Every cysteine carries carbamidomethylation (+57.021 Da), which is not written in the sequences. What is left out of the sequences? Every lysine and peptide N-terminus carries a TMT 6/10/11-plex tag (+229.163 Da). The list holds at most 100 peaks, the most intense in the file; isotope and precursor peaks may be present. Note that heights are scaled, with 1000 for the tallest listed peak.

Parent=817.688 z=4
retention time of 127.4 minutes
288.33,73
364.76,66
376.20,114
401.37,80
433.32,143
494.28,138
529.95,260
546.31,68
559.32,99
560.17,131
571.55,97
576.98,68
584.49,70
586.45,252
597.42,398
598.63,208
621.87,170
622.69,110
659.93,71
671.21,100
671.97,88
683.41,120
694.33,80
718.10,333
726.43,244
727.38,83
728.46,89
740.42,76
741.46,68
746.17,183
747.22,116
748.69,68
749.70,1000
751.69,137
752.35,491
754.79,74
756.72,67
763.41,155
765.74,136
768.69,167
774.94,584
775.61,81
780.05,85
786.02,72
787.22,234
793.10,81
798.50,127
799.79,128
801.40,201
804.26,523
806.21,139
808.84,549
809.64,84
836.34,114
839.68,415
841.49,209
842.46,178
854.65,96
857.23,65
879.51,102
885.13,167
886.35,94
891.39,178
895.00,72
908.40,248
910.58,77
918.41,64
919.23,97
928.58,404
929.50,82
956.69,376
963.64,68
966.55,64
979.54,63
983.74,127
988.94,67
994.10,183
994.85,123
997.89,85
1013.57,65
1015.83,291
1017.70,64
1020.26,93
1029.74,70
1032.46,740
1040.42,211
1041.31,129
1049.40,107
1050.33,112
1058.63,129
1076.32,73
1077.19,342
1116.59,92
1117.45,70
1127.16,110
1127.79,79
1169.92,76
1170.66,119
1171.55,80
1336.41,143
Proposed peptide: LVASGASDGALAVRPLEEDATSSDEPVLLR (prob. 99%)
Elemental formula: C137[13C]4H236N37[15N]O50
Calculated mass: 3266.7197 Da
Backbone bonds with an ion: 16 of 29
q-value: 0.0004
From protein: Cilia- and flagella-associated protein 43 (PAPYR_3957, A0ABQ8UL20)
Measured neutral mass: 3266.723 Da
Order not fixed by the main ion series: L1-A6, S7-D8, G9-A10, V13-R14, P15-L16, D19-A20, P26-V27, L29-R30
Fragment annotation:
- y2 +LR, 288.33
- y3 +L, 401.37
- y5 +PV, 597.42
- y6 +E, 726.43
- y7 +D, 841.49
- y8 +S, 928.58
- y10 +TS, 1116.59
- y18++, 1013.57
- y19++ +A, 1049.40
- y22++ +GAL, 1169.92
- b6, 728.46
- b10, 1058.63
- b14++, 749.70
- b16++ +PL, 854.65
- b18++ +EE, 983.74
- b21++ +DAT, 1127.16
- b25++, 1336.41
- b17++ or y27+++, 919.23
- b22++ or y11-NH3, 1170.66
- y6 isotope, 727.38
- y8 isotope, 929.50
- y10 isotope, 1117.45

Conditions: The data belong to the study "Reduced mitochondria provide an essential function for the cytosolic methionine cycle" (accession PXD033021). The sample was sourced from Paratrimastix pyriformis. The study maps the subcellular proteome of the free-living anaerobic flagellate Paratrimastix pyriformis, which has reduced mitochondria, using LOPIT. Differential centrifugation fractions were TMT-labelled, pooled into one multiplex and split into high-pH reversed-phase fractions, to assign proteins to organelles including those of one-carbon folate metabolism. Differential centrifugation fractions (9 pellets plus cytosol); SP3 trypsin digestion; TMT10plex labelling; pooled and high-pH reversed-phase fractionated into 8 fractions; nanoLC on 50 cm EASY-Spray column, Orbitrap Fusion SPS-MS3. Experimental condition: material: cells; tmt channels: differential centrifugation subcellular fractions (LOPIT). Proteolytic enzyme: trypsin. MS2 spectra: CID, acquired on Orbitrap Fusion. Fragments were measured at unit resolution, so match them within 0.5 m/z.